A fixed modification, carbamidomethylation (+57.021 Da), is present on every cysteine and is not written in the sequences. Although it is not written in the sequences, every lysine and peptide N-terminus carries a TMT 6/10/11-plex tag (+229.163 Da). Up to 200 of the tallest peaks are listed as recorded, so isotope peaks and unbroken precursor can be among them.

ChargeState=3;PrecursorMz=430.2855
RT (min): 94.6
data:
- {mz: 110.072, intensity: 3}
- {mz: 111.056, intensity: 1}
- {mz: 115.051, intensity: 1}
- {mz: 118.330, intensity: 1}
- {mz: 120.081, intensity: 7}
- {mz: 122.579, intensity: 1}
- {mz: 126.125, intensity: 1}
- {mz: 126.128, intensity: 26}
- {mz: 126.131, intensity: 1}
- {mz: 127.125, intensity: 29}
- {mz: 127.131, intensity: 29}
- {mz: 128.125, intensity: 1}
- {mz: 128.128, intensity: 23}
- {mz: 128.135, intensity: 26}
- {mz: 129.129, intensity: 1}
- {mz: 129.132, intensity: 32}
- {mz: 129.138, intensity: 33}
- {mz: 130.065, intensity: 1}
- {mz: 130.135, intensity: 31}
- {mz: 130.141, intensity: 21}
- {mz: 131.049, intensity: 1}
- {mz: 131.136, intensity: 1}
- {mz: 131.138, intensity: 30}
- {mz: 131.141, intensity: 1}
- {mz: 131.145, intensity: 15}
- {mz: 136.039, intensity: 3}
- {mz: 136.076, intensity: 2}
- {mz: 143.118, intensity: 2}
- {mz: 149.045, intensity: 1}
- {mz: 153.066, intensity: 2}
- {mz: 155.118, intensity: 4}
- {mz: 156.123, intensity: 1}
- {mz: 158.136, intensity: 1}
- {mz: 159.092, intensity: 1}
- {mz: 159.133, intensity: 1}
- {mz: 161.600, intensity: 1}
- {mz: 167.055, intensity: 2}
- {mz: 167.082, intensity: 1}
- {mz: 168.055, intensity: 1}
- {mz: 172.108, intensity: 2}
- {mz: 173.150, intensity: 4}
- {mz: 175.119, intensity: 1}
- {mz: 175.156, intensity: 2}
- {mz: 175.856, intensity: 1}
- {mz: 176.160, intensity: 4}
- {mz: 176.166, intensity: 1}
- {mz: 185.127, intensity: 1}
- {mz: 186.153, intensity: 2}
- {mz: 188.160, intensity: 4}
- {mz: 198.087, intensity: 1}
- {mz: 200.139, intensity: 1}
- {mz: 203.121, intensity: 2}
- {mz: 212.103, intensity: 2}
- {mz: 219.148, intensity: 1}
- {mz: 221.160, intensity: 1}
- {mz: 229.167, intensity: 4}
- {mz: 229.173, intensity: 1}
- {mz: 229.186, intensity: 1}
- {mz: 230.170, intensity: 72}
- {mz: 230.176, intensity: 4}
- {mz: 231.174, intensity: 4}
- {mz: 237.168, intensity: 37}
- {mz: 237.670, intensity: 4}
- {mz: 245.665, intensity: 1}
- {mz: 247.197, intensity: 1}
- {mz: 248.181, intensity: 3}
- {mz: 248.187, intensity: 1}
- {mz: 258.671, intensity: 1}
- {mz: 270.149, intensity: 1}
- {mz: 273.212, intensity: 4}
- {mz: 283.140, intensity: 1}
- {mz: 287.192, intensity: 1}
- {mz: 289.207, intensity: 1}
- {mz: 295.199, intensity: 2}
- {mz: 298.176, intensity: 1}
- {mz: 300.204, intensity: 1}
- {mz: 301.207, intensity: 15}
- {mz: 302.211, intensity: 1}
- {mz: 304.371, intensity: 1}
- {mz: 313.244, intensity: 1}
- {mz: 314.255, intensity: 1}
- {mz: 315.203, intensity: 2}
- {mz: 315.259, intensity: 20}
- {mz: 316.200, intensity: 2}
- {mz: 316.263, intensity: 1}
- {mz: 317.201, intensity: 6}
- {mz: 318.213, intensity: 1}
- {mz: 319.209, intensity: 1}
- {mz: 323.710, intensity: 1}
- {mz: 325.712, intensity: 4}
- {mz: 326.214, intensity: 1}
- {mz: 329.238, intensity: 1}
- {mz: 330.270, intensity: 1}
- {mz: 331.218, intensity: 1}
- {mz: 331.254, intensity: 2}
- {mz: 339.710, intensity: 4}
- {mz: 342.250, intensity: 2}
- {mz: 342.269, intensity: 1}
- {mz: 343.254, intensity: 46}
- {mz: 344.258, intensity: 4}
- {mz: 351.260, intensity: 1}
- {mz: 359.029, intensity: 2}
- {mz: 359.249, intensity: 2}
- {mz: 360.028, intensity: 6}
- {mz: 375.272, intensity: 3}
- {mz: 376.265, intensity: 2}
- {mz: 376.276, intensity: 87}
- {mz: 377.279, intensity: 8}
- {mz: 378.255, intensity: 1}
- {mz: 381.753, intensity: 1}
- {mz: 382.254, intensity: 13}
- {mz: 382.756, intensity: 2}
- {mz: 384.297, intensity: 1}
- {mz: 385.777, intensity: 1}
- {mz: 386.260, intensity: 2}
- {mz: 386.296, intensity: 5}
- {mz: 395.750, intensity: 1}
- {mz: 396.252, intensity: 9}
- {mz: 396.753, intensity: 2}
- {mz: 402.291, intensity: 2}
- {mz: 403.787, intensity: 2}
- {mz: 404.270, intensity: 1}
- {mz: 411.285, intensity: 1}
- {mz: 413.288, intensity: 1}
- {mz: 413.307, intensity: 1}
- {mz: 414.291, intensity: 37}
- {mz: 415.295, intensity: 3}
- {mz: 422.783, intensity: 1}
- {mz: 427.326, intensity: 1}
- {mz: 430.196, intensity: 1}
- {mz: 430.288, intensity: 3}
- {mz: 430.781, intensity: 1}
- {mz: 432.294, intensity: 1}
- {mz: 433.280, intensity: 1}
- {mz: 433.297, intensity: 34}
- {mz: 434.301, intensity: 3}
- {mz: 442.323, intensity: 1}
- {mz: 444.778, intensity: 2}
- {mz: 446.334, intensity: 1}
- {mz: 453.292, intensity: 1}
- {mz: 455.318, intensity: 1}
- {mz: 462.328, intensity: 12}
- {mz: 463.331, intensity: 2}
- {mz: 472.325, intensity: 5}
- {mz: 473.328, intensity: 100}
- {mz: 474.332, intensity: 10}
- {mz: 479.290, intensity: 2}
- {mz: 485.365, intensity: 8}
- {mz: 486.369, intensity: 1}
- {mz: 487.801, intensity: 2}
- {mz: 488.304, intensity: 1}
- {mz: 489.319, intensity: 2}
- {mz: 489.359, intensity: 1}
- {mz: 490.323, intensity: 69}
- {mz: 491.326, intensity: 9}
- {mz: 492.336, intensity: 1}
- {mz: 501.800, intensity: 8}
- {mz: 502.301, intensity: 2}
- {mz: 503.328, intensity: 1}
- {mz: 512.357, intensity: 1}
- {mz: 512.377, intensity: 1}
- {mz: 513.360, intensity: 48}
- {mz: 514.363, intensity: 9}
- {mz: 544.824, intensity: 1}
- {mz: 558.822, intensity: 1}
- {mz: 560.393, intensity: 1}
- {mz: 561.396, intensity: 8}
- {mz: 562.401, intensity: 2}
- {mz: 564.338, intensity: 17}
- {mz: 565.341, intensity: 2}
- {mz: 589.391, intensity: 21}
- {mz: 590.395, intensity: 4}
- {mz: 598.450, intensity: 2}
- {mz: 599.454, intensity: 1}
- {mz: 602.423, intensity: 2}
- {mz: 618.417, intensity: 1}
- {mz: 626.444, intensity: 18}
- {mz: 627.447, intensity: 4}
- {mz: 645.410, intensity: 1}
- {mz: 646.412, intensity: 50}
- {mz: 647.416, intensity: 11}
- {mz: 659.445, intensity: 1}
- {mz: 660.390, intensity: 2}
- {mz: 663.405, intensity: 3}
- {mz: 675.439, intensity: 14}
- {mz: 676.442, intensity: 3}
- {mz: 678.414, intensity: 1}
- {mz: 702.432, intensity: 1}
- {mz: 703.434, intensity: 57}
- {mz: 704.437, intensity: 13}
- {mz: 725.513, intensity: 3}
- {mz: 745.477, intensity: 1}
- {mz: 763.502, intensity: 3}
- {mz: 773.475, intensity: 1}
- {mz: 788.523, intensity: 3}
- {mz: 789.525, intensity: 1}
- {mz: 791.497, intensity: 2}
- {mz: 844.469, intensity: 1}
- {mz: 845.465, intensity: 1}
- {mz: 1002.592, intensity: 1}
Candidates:
#1 LFVGGIPK - 0.99
Calculated mass: 1287.8320 Da; Bond coverage: 7 of 7; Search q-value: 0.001; Protein's organism: Homo sapiens; Observed mass: 1287.835 Da
Fragment assignments: int. GG (115.051), imm. F (120.081), reporter (126.125), reporter (126.128), reporter (126.131), reporter (127.125), reporter (127.131), reporter (128.125), reporter (128.128), reporter (128.135), reporter (129.129), reporter (129.132), reporter (129.138), reporter (130.135), reporter (130.141), reporter (131.136), reporter (131.138), reporter (131.141), reporter (131.145), whole tag (230.170), whole tag isotope (231.174), y2++ (237.168), y2++ isotope (237.670), a1 (315.259), y7+++ (316.200), a1 isotope (316.263), b1 (343.254), b1 isotope (344.258), y1-NH3 (359.249), y1 (376.276), y1 isotope (377.279), prec+++ (430.288), y2-H2O (455.318), a2 (462.328), a2 isotope (463.331), y2 (473.328), y2 isotope (474.332), b2 (490.323), b2 isotope (491.326), a3 (561.396), a3 isotope (562.401), b3 (589.391), b3 isotope (590.395), a4 (618.417), b4 (646.412), b4 isotope (647.416), a5 (675.439), a5 isotope (676.442), b5 (703.434), b5 isotope (704.437)

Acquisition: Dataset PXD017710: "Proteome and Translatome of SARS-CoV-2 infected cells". Sample organism: Homo sapiens. Peptides were generated by digestion with trypsin. For these measurements the instrument was Q Exactive HF and fragmentation was done by HCD.